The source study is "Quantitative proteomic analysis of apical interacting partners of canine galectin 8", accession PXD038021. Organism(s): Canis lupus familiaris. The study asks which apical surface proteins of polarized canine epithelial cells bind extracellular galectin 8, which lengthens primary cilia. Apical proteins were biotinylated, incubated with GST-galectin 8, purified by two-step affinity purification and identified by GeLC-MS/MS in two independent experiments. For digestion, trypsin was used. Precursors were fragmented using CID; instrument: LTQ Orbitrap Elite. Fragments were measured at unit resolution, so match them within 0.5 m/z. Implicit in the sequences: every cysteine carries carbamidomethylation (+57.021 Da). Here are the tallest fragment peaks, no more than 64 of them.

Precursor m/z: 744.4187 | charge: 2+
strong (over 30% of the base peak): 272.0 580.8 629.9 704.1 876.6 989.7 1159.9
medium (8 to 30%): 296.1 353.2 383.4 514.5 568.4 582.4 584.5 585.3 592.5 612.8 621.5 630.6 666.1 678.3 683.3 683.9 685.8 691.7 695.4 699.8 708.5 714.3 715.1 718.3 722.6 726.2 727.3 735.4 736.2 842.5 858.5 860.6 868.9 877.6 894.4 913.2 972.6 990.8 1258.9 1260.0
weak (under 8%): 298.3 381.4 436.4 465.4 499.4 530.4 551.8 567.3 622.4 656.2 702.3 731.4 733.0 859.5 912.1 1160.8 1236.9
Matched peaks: 272.0 y2, 514.5 y4, 585.3 y5, 876.6 y7, 989.7 y8, 1159.9 y10, 1258.9 y11, 629.9 y11++, 499.4 b5, 383.4 y3-NH3, 568.4 y5-NH3, 731.4 y6-NH3, 722.6 b7-H2O, 735.4 parent-H2O++, 877.6 y7 M+1, 990.8 y8 M+1, 1160.8 y10 M+1, 1260.0 y11 M+1
Hits:
  TQVGLIQYANKPR, probability 99%
Modifications: none; Molecular formula: C66H110N20O19; Precursor mass error: -1.9 ppm; Intensity explained: 50%; Stretches of unproven order: T1-Q2, G4-L5, Q7-Y8, N10-K11, P12-R13